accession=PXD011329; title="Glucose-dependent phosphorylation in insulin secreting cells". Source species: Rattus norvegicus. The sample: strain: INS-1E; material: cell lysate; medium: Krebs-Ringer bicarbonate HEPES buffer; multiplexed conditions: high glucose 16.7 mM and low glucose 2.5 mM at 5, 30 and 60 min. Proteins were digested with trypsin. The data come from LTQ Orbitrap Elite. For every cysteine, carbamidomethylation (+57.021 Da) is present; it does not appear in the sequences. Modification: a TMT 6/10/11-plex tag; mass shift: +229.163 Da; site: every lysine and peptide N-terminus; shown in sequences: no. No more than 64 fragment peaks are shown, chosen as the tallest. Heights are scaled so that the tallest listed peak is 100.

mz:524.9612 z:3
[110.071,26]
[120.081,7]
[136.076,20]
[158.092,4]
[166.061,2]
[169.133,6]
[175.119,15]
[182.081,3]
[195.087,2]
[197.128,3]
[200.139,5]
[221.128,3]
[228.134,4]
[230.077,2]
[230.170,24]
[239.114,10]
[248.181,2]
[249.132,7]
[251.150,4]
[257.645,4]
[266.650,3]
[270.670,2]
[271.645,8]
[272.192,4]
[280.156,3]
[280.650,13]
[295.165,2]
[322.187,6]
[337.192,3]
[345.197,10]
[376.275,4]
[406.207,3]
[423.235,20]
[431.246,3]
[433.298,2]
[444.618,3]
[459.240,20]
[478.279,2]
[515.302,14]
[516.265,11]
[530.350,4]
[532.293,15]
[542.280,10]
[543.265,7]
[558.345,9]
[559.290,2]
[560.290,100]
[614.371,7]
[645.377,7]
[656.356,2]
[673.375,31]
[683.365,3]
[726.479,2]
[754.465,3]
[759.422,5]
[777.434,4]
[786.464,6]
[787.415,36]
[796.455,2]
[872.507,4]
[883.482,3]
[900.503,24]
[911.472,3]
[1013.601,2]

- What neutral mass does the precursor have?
  A neutral mass of 1571.862 Da follows from (m/z − 1.00728) × 3.

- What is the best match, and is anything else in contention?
  1. DNTINLIHTFR 0.99

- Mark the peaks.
  * 175.119 = y1 +R
* 322.187 = y2 +F
* 423.235 = y3 +T
* 280.650 = y4²⁺ +H
* 337.192 = y5²⁺ +I
* 786.464 = y6 +L
* 345.197 = b1 +D
* 459.240 = b2 +N
* 560.290 = b3 +T
* 673.375 = b4 +I
* 787.415 = b5 +N
* 900.503 = b6 +L
* 158.092 = y1-NH3
* 406.207 = y3-NH3
* 271.645 = y4-H2O²⁺
* 542.280 = b3-H2O
* 543.265 = b3-NH3
* 883.482 = b6-NH3
* 431.246 = a2
* 532.293 = a3
* 645.377 = a4
* 759.422 = a5
* 872.507 = a6
* 200.139 = internal IN-CO
* 228.134 = internal IN
* 239.114 = internal HT
* 251.150 = internal IH
* 478.279 = internal NLIH
* 110.071 = immonium H
* 120.081 = immonium F
* 230.170 = intact tag